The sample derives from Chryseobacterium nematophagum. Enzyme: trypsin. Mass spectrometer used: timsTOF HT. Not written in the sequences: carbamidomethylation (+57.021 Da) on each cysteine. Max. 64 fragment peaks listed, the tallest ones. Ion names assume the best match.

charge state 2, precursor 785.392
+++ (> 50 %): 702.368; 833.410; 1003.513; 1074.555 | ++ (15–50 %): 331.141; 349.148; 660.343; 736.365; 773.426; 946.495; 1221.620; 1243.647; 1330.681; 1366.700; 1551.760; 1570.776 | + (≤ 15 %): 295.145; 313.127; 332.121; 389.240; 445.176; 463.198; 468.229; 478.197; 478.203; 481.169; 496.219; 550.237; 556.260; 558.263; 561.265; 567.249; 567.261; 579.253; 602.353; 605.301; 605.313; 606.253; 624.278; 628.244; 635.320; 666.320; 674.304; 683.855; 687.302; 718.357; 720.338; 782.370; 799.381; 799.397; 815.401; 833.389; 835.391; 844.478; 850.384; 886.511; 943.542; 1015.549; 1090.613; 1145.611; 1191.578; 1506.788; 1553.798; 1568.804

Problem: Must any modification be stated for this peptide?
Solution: No reportable modification.

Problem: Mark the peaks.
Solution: y6 = 702.368, y9 = 1003.513, y10 = 1074.555, y7 = 833.410, y11 = 1221.620, b3 = 349.148, y8 = 946.495, b3-H2O = 331.141, b4 = 496.219, b7-NH3 = 720.338, b6 = 624.278, int PSEIE = 556.260, b3-NH3 = 332.121, int MPSE = 445.176, y3 = 389.240, b4-H2O = 478.203, b5 = 567.261, int FF = 295.145, y5 = 605.313, b8-H2O = 850.384, b5-NH3 = 550.237, y7-H2O = 815.401

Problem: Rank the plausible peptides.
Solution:
* NSFFAGLMPSEIEK (prob. 0.99)
Probable second peptide in the scan: FGM(+15.99)EFVELNELVK, charge 2, m/z 785.90; its peaks: y5 = 602.353, b5 = 628.244, y7 = 844.478, y8 = 943.542, y9 = 1090.613, y11 = 1366.700